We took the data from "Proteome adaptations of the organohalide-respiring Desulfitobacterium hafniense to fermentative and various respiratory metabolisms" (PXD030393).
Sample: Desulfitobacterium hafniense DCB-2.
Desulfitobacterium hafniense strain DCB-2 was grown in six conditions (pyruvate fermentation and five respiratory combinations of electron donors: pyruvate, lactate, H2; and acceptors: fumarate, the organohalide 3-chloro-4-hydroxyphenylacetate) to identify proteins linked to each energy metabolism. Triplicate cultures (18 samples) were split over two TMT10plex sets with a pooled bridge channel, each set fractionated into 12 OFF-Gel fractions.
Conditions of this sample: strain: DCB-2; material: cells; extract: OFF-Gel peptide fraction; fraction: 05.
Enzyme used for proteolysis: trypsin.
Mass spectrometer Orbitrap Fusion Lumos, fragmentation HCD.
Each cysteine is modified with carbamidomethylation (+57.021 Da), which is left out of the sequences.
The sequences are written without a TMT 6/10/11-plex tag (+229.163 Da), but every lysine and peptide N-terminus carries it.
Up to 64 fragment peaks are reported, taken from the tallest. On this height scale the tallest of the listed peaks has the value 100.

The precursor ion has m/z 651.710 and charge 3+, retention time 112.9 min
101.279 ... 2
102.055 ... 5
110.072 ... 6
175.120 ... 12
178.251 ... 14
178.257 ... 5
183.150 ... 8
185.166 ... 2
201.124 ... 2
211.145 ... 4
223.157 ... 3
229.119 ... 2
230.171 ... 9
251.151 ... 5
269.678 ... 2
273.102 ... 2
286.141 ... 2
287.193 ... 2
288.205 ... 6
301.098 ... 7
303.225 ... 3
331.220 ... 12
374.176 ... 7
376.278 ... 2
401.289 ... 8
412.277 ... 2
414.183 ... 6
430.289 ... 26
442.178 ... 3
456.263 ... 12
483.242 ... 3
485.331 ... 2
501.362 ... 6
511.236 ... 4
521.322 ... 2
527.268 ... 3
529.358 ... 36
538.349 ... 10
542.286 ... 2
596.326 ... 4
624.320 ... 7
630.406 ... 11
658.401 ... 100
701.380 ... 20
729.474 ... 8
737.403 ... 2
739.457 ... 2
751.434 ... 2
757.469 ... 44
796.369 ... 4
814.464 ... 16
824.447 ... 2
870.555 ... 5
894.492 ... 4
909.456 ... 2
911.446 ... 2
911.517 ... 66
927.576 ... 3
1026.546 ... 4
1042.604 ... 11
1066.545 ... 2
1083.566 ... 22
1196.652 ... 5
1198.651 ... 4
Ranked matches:
1. TVVEVIGDPLM[+31.9898]HLIR, 90%
PTMs: dioxidation on M11; Explained intensity: 91%; Cleavages seen: 14 of 14; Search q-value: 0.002; Protein match: Chemotaxis protein CheA (Dhaf_4155, B8FTS1); Position in protein: 444-458; Protein's organism: Desulfitobacterium hafniense; Precursor neutral mass: 1952.108 Da
Peak identities:
101.279 ... 2 [none]
102.055 ... 5 [imm E]
110.072 ... 6 [imm H]
175.120 ... 12 [y1+]
178.251 ... 14 [none]
178.257 ... 5 [none]
183.150 ... 8 [PL-CO internal]
185.166 ... 2 [none]
201.124 ... 2 [VE-CO internal]
211.145 ... 4 [PL internal]
223.157 ... 3 [HL-CO internal]
229.119 ... 2 [VE internal]
230.171 ... 9 [cleaved tag]
251.151 ... 5 [HL internal]
269.678 ... 2 [y4++]
273.102 ... 2 [M[+31.9898]H-CO internal]
286.141 ... 2 [IGD internal]
287.193 ... 2 [none]
288.205 ... 6 [y2+]
301.098 ... 7 [M[+31.9898]H internal]
303.225 ... 3 [a1+]
331.220 ... 12 [b1+]
374.176 ... 7 [PLM[+31.9898] internal]
376.278 ... 2 [none]
401.289 ... 8 [y3+]
412.277 ... 2 [b2-H2O+]
414.183 ... 6 [LM[+31.9898]H internal]
430.289 ... 26 [b2+]
442.178 ... 3 [none]
456.263 ... 12 [y7++]
483.242 ... 3 [none]
485.331 ... 2 [none]
501.362 ... 6 [a3+]
511.236 ... 4 [PLM[+31.9898]H internal]
521.322 ... 2 [y4-NH3+]
527.268 ... 3 [LM[+31.9898]HL internal]
529.358 ... 36 [b3+]
538.349 ... 10 [y4+]
542.286 ... 2 [y9++]
596.326 ... 4 [none]
624.320 ... 7 [PLM[+31.9898]HL internal]
630.406 ... 11 [a4+]
658.401 ... 100 [b4+]
701.380 ... 20 [y5+]
729.474 ... 8 [a5+]
737.403 ... 2 [PLM[+31.9898]HLI internal]
739.457 ... 2 [b5-H2O+]
751.434 ... 2 [none]
757.469 ... 44 [b5+]
796.369 ... 4 [none]
814.464 ... 16 [y6+]
824.447 ... 2 [none]
870.555 ... 5 [b6+]
894.492 ... 4 [y7-NH3+]
909.456 ... 2 [none]
911.446 ... 2 [none]
911.517 ... 66 [y7+]
927.576 ... 3 [b7+]
1026.546 ... 4 [y8+]
1042.604 ... 11 [b8+]
1066.545 ... 2 [y9-NH3+]
1083.566 ... 22 [y9+]
1196.652 ... 5 [y10+]
1198.651 ... 4 [none]